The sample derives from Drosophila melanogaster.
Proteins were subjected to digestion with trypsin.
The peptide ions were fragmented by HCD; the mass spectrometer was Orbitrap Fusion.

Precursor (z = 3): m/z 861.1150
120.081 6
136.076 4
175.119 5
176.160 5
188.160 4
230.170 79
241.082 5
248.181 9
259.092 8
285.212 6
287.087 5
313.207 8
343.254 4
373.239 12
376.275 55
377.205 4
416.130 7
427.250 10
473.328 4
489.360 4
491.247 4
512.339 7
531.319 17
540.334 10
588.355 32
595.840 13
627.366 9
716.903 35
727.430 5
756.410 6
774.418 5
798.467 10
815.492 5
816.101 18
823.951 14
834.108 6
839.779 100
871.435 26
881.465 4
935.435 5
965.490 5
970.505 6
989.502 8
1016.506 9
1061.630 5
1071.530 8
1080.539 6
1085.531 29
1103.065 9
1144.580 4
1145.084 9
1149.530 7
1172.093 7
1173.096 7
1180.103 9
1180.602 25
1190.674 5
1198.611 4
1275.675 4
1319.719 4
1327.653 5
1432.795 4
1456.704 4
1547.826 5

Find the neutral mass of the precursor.
Mass (neutral) 2580.323 Da, computed as (m/z − 1.00728) × 3.

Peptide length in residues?
The peptide is 18 residues long.

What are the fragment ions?
376.275 (y1), 588.355 (y3), 815.492 (y5), 1061.630 (y7), 531.319 (y7(2+)), 1190.674 (y8), 595.840 (y8(2+)), 1319.719 (y9), 1432.795 (y10), 716.903 (y10(2+)), 1547.826 (y11), 774.418 (y11(2+)), 823.951 (y12(2+)), 881.465 (y13(2+)), 989.502 (y15(2+)), 1103.065 (y17(2+)), 377.205 (b1), 491.247 (b2), 935.435 (b6), 1149.530 (b8), 727.430 (y4-NH3), 798.467 (y5-NH3), 427.250 (b2-CH4SO), 540.334 (b3-CH4SO), 627.366 (b4-CH4SO), 756.410 (b5-CH4SO), 871.435 (b6-CH4SO), 970.505 (b7-CH4SO), 1085.531 (b8-CH4SO), 1198.611 (b9-CH4SO), 1327.653 (b10-CH4SO), 1456.704 (b11-CH4SO), 839.779 (p-CH4SO(3+)), 120.081 (immonium F), 230.170 (whole tag)

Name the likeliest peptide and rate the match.
(+229.16)-M(+15.99)NLSEDVDLEEFVARPDK(+229.16)
Estimated confidence: 0.99

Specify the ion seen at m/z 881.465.
m/z 881.465: y13(2+), the last 13 residues (DVDLEEFVARPDK), charge 2+.

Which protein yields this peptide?
26S proteasome regulatory subunit 6B (CG16916, E1UIA5), residues 347 to 364; the same sequence is also encoded elsewhere (other genes: 1).

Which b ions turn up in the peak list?
b1, b2, b6 and b8.

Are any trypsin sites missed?
None.